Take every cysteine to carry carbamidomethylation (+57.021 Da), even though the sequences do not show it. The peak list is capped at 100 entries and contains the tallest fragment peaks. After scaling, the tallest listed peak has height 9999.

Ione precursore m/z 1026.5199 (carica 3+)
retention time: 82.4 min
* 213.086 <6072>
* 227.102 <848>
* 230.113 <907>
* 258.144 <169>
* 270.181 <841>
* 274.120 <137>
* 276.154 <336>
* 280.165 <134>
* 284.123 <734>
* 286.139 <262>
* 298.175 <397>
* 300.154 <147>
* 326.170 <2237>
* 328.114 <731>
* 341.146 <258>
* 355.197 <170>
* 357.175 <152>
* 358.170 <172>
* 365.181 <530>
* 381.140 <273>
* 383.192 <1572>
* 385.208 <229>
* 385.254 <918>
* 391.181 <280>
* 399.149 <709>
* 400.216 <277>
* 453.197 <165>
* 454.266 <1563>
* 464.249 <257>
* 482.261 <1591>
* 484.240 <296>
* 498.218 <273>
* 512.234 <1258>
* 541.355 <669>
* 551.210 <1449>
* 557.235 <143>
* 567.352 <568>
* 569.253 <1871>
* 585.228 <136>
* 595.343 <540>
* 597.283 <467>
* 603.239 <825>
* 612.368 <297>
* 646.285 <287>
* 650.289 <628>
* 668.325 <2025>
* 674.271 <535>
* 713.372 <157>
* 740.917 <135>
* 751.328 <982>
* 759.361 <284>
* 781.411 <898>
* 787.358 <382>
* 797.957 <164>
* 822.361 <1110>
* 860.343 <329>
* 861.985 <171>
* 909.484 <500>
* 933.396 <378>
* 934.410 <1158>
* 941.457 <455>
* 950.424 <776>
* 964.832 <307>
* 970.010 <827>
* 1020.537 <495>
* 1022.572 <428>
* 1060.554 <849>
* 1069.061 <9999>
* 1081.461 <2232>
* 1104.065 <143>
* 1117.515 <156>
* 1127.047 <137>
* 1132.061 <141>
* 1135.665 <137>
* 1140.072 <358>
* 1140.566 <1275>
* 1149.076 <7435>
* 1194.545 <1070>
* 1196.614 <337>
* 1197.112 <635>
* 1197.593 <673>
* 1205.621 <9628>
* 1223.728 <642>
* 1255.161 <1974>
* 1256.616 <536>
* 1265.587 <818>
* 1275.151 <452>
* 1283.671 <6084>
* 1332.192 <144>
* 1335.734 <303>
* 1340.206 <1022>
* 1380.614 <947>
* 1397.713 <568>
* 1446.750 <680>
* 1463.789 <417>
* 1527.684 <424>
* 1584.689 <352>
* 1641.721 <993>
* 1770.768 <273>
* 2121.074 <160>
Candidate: ADPDLGVLCPTGCQLQEALLQQERPIR
Probability: 99%
Mass error: -1.8 ppm
Intensity explained: 71%
Bond coverage: 13 of 26
Taxon: Homo sapiens
Neutral mass: 3076.538 Da
Labelled peaks:
m/z 1069.06: y18(2+)
m/z 1205.62: y20(2+)
m/z 1149.08: y19(2+)
m/z 1283.67: y22(2+)
m/z 213.09: internal-DP
m/z 326.17: internal-PDL
m/z 668.33: b7
m/z 1255.16: y21(2+)
m/z 569.25: b6
m/z 482.26: internal-PDLGV
m/z 383.19: internal-PDLG
m/z 1140.57: y19-17(2+)
m/z 512.23: b5
m/z 1340.21: y23(2+)
m/z 385.25: y3
m/z 781.41: b8
m/z 1060.55: y18-17(2+)
m/z 270.18: internal-LGV
m/z 970.01: y16(2+)
m/z 284.12: b3
m/z 328.11: internal-DPD
m/z 399.15: b4
m/z 541.36: y4
m/z 1223.73: y10
m/z 1197.11: y20-17(2+)
m/z 1397.71: y24(2+)
m/z 595.34: internal-PDLGVL
m/z 909.48: y7-17
m/z 1020.54: y17(2+)
m/z 941.46: b9
m/z 1275.15: y22-17(2+)
m/z 1022.57: y8-17
m/z 1463.79: y12-17
m/z 1140.07: y19-18(2+)
m/z 1196.61: y20-18(2+)
m/z 1335.73: y11-17
m/z 612.37: y10(2+)
m/z 484.24: a5
m/z 381.14: b4-18
m/z 286.14: internal-DLG
m/z 385.21: internal-DLGV
m/z 274.12: internal-LC
m/z 1135.67: y9-17
m/z 740.92: y12(2+)
Another precursor seems to contribute: DAPEGGFDAIMQATVCDEK [z=2] - y2 276.15, y3 391.18, y4 551.21, y6 751.33, y7 822.36, b9 860.34, y8 950.42, y9 1081.46, y10 1194.55, y11 1265.59, y12 1380.61, y13 1527.68, y15 1641.72, y16 1770.77

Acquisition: The sample was prepared from Homo sapiens. Sample conditions: clinical group: rheumatoid arthritis; material: CD14+ monocytes; treatment: tocilizumab; time: 4 months; method: LC-MS/MS Q Exactive. Note that fragmentation was by HCD.